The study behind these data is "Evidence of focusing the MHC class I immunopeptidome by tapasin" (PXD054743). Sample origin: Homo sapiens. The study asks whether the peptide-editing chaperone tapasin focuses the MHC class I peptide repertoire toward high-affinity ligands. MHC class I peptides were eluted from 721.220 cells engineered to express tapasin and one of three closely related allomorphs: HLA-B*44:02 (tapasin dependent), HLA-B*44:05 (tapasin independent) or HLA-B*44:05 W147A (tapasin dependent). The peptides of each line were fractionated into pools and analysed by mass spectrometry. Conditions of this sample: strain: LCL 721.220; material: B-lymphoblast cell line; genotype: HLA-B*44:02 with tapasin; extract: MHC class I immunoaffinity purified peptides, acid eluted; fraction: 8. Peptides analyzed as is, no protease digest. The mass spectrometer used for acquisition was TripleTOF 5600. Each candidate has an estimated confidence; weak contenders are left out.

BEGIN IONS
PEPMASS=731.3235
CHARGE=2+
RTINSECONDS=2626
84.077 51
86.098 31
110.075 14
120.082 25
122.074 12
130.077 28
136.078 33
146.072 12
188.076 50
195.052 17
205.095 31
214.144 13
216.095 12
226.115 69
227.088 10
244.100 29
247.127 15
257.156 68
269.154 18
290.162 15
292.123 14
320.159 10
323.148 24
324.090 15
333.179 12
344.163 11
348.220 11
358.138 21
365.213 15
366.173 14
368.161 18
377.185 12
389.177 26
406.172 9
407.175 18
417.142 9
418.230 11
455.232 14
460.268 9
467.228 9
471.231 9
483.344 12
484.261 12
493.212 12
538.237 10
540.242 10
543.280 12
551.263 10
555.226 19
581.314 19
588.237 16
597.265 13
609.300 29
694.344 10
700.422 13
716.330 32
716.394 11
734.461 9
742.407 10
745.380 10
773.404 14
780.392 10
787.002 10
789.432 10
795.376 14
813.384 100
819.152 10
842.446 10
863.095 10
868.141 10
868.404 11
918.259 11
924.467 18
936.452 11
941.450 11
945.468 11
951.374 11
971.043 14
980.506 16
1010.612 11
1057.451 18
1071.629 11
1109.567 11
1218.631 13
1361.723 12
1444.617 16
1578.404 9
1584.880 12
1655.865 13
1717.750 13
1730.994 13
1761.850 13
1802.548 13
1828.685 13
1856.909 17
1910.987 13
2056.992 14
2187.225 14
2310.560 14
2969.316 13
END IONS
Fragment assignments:
136.078,Y immonium
205.095,y1
216.095,a2
358.138,b3
368.161,y2
471.231,y7^2
588.237,y4
716.330,y5
813.384,y6
941.450,y7
Putative IDs:
1) NENYQPKYGYW: 0.99
Mass error: -2.5 ppm; Matched intensity: 17%; Bonds covered: 7 of 10; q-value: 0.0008; Species: Homo sapiens